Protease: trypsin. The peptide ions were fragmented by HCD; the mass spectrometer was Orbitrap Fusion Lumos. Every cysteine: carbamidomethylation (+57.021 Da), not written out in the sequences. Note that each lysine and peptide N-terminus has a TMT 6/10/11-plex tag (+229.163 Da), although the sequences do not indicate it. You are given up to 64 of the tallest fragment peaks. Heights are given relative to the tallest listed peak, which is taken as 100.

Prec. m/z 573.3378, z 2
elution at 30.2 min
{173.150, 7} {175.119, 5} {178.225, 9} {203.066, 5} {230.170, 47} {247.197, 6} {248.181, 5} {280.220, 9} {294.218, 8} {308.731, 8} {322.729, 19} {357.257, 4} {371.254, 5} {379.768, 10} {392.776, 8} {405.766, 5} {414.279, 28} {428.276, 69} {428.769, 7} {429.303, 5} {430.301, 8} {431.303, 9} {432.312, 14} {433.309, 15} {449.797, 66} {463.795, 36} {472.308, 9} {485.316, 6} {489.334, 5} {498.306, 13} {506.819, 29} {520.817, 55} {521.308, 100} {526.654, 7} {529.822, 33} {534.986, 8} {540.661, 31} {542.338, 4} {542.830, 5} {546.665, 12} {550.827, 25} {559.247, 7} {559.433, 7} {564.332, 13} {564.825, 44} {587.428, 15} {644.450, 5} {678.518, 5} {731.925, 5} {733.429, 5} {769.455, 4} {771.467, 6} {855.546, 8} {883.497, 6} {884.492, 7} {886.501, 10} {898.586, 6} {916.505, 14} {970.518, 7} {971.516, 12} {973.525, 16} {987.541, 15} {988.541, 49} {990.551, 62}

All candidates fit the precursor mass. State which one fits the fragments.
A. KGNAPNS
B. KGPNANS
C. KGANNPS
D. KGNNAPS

Final answer: B, KGPNANS.

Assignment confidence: 0.99
Matched peaks:
y6 559.25
b1 +K 587.43
b2 +G 644.45
b4 +PN 855.55
b4^2 428.28
b5^2 +A 463.80
b6^2 +N 520.82
y2-NH3 203.07
a1 559.43
precursor-H2O^2 564.33
precursor-NH3^2 564.83
intact tag 230.17